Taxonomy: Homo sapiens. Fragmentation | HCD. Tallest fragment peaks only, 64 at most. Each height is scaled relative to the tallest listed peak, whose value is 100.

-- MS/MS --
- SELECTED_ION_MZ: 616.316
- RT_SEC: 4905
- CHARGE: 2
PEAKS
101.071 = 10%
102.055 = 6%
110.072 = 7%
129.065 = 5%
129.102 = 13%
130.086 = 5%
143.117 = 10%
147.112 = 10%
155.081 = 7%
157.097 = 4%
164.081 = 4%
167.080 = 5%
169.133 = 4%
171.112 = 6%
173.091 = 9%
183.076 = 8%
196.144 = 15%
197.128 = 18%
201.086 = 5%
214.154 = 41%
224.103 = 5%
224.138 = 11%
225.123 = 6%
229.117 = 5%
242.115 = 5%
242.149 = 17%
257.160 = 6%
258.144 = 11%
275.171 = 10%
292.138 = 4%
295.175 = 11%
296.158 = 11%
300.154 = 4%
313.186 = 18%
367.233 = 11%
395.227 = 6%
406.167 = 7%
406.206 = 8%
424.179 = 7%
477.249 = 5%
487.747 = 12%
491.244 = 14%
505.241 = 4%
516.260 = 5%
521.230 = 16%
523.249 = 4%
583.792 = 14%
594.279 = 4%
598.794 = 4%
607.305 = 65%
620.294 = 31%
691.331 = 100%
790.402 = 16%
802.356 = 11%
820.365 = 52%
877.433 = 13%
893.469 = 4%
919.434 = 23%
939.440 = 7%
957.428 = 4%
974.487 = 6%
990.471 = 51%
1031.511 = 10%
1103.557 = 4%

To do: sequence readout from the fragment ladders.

Since the precursor at m/z 616.316 has charge 2+, its neutral mass is 1230.617 Da.

From the C-terminus, the y series, with water plus one proton (19.018) as its origin:
y1 147.112: +128.094 = K
y2 275.171: +128.059 = Q
y4 491.244: +216.073 = a gap that may be D + T, or E + S (this step gives no order)
y6 691.331: +200.087 = a gap that may be A + E (this step gives no order)
y7 820.365: +129.034 = E
y8 919.434: +99.069 = V
y9 990.471: +71.037 = A
y10 1103.557: +113.086 = L/I
From the end of the y ladder to the whole peptide (MH+): 128.07 = Q

b fragments, read from the N-terminus, starting with one proton (1.007):
b2 242.149: +241.142 = a gap that may be L/I + Q (this step gives no order)
b3 313.186: +71.037 = A

The steps fix QLAVE{200.087}{216.073}QK, where a mass stands for residues that they leave open. L = Leu or Ile.

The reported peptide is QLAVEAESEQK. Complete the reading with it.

AE accounts for the 200.087 gap (calc. 200.080).
SE accounts for the 216.073 gap (calc. 216.075).
Calculated mass 1230.609 Da; observed 1230.617 Da.

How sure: high, 90%
Peak identities: 691.331 [y6]; 607.305 [precursor-H2O++]; 820.365 [y7]; 990.471 [y9]; 214.154 [a2]; 919.434 [y8]; 313.186 [b3]; 242.149 [b2]; 491.244 [y4]; 129.102 [y1-H2O]; 296.158 [b3-NH3]; 802.356 [y7-H2O]; 224.138 [b2-H2O]; 258.144 [y2-NH3]; 295.175 [b3-H2O]; 143.117 [int AV-CO]; 275.171 [y2]; 101.071 [a1]; 147.112 [y1]; 173.091 [int EA-CO]; 183.076 [int EA-H2O]; 939.440 [b9-H2O]; 225.123 [b2-NH3]; 102.055 [immonium E]; 257.160 [y2-H2O]; 395.227 [b4-NH3]; 171.112 [int AV]; 130.086 [y1-NH3]; 229.117 [int VE]; 201.086 [int EA]; 1103.557 [y10]; 300.154 [int AVE]